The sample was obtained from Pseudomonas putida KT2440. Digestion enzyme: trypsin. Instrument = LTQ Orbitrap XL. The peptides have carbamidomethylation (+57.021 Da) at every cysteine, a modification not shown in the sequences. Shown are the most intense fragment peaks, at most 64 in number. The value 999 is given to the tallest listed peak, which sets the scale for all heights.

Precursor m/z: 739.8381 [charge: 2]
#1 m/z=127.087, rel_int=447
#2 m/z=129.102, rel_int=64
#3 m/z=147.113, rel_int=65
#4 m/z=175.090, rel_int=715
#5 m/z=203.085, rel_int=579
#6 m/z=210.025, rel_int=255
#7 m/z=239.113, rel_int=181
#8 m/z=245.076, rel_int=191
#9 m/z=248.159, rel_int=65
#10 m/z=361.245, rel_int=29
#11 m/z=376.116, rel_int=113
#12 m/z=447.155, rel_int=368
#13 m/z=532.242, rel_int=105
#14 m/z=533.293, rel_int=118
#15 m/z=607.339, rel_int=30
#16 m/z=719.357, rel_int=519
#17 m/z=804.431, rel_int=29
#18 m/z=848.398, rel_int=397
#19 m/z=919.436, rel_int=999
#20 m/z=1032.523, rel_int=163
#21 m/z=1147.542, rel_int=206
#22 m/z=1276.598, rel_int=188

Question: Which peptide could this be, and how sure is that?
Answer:
* AMEDIAEGEGDLTK, probability 99%

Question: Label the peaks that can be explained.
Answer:
| m/z | ion |
|---|---|
| 129.102 | y1-H2O |
| 147.113 | y1 |
| 175.090 | a2 |
| 203.085 | b2 |
| 245.076 | internal ED |
| 248.159 | y2 |
| 361.245 | y3 |
| 376.116 | internal MED |
| 447.155 | b4 |
| 533.293 | y5 |
| 719.357 | y7 |
| 848.398 | y8 |
| 919.436 | y9 |
| 1032.523 | y10 |
| 1147.542 | y11 |
| 1276.598 | y12 |

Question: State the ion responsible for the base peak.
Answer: The signal at m/z 919.436 is annotated y9: the last 9 residues (AEGEGDLTK), charge 1+.

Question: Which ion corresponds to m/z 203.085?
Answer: m/z 203.085 is identified as b2, representing the first 2 residues (AM), charge 1+.

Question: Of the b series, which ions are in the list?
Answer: b2 and b4.